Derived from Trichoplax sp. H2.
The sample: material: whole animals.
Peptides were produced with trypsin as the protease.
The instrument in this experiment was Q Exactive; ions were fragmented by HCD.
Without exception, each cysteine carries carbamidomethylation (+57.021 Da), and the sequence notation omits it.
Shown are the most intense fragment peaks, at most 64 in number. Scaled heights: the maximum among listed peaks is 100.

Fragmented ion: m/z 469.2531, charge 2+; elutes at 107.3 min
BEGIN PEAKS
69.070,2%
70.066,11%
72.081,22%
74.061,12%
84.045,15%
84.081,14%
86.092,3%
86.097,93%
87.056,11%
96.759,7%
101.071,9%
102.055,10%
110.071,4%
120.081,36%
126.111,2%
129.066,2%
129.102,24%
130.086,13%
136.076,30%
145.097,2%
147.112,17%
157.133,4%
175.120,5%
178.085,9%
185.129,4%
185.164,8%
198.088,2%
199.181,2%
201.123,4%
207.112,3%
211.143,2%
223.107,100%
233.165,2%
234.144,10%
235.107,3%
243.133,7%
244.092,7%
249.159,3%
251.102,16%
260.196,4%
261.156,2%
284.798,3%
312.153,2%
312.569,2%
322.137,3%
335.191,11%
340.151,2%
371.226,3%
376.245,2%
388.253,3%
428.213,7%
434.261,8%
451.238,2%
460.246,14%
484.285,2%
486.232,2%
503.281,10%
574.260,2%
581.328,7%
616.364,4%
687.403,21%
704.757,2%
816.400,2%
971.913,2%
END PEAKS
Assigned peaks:
| m/z | ion |
|---|---|
| 147.11 | y1 |
| 260.20 | y2 |
| 388.25 | y3 |
| 503.28 | y4 |
| 616.36 | y5 |
| 687.40 | y6 |
| 251.10 | b2 |
| 322.14 | b3 |
| 129.10 | y1-H2O |
| 130.09 | y1-NH3 |
| 371.23 | y3-NH3 |
| 223.11 | a2 |
| 460.25 | p-H2O++ |
| 157.13 | internal-AL-CO |
| 185.13 | internal-AL |
| 207.11 | internal-YA-CO |
| 235.11 | internal-YA |
| 244.09 | internal-DQ |
| 428.21 | internal-ALDQ |
| 84.05 | immonium Q-NH3 |
| 84.08 | immonium K-NH3 |
| 86.10 | immonium L/I |
| 101.07 | immonium Q |
| 136.08 | immonium Y |
Best hit: SYALDQIK, probability 0.99
Mods: none
Precursor error: +0.0 ppm
Matched intensity: 64%
Backbone bonds with an ion: 6 of 7
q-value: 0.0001
Source protein: Transmembrane 9 superfamily member (TRIADDRAFT_27647, B3S1C0)
Protein positions: 196-203
Order taken from the database: S1-Y2